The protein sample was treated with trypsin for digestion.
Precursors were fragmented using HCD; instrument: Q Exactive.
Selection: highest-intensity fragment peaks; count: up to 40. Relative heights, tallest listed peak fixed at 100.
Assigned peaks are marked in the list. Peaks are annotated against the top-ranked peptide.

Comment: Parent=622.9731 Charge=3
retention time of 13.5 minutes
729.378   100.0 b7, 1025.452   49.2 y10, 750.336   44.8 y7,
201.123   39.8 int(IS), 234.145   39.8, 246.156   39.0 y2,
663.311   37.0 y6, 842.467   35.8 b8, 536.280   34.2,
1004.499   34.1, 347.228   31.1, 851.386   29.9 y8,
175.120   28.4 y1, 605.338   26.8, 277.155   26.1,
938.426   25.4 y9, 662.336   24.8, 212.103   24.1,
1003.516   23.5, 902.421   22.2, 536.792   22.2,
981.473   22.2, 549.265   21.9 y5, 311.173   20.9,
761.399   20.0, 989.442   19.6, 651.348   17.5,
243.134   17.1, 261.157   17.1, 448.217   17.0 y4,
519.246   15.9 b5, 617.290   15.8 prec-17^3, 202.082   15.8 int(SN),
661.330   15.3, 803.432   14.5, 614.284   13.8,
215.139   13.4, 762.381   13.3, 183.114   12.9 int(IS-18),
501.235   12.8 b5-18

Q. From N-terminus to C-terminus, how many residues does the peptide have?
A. A total of 18 residues.

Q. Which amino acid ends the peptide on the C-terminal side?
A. Residue: arginine (R).

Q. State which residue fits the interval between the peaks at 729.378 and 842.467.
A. The distance between the peaks is 113.089, which fits the residue mass of leucine or isoleucine (L/I), 113.084.

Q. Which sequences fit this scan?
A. KDTSSPLISSTSNTSDAR (prob. 0.99)

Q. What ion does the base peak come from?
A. The ion at m/z 729.378 is b7, corresponding to the first 7 residues (KDTSSPL), charge 1+.

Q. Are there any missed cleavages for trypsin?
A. 1, located after K1.

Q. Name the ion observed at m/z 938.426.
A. m/z 938.426, ion y9, the last 9 residues (STSNTSDAR), charge 1+.